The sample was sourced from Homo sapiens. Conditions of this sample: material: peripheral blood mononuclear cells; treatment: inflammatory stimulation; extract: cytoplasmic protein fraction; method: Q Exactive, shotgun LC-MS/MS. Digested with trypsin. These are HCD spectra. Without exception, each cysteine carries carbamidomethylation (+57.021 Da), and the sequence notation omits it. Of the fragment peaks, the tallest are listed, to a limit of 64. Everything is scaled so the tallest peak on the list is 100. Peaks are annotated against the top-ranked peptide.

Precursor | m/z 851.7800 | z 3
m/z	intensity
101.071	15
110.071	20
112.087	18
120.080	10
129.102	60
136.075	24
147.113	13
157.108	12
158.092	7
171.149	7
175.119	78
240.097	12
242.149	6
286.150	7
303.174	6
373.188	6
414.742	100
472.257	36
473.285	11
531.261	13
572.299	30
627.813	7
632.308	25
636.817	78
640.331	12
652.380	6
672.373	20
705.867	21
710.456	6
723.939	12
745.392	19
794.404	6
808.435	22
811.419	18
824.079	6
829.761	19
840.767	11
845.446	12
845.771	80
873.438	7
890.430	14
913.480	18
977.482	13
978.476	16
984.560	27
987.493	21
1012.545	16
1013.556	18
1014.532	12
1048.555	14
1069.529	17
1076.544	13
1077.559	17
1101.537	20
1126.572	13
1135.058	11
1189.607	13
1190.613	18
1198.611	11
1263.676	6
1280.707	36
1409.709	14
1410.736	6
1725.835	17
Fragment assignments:
Imm-Q: 101.071
Imm-R-NH3: 112.087
y(1)-H2O: 157.108
y(1)-NH3: 158.092
y(1): 175.119
internal IQ: 242.149
y(2)-NH3: 286.150
y(2): 303.174
y(7)++: 414.742
y(8)++: 472.257
y(4): 473.285
y(10)++: 572.299
y(11)-H2O++: 627.813
y(11)++: 636.817
y(6): 672.373
b(6): 710.456
p-H2O+++: 845.446
p-NH3+++: 845.771
y(17)++: 978.476
y(19)-NH3++: 1069.529
y(10)-NH3: 1126.572
b(21)++: 1189.607
y(21)++: 1198.611
b(11)-NH3: 1263.676
b(11): 1280.707
Rank 1: RKIQALQQQADEAEDRAQGLQR picked at isotope +1 - 80%
Measured neutral mass: 2552.318 Da (M+1 peak)